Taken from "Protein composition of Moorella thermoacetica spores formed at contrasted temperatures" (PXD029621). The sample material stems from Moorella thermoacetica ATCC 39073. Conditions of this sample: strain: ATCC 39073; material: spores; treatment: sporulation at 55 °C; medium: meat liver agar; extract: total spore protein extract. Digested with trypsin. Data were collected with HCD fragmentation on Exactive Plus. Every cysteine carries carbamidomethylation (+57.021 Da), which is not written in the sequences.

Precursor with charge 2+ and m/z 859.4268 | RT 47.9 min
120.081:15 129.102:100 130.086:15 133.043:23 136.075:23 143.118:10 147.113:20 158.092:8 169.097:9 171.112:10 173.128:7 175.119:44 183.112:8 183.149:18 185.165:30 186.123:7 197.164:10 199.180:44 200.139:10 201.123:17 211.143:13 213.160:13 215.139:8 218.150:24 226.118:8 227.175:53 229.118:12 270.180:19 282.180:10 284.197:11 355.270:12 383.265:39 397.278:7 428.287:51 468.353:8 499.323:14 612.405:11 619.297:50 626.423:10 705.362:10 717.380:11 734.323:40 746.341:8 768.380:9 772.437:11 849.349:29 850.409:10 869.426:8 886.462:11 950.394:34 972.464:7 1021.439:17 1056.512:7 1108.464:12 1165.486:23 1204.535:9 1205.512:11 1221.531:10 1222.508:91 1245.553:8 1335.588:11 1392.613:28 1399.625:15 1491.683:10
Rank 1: LIVGIGGSATN[Deamidated]DGGAGMAR
Confidence in the match: 99%
Not ruled out: none
Elemental formula: C70H120N22O26S
Intensity explained: 51%
Cleavages seen: 12 of 18
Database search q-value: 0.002
Observed mass: 1716.839 Da
Matched peaks: [(143.118, "int GI-CO"), (158.092, "y1-NH3"), (171.112, "int GI"), (175.119, "y1"), (185.165, "int IV-CO"), (199.180, "a2"), (213.160, "int IV"), (227.175, "b2"), (270.180, "int IVG"), (355.270, "a4"), (383.265, "b4"), (619.297, "y7"), (734.323, "y8"), (746.341, "y17++"), (849.349, "y9"), (950.394, "y10"), (1021.439, "y11"), (1108.464, "y12"), (1165.486, "y13"), (1222.508, "y14"), (1335.588, "y15"), (1392.613, "y16"), (1491.683, "y17")]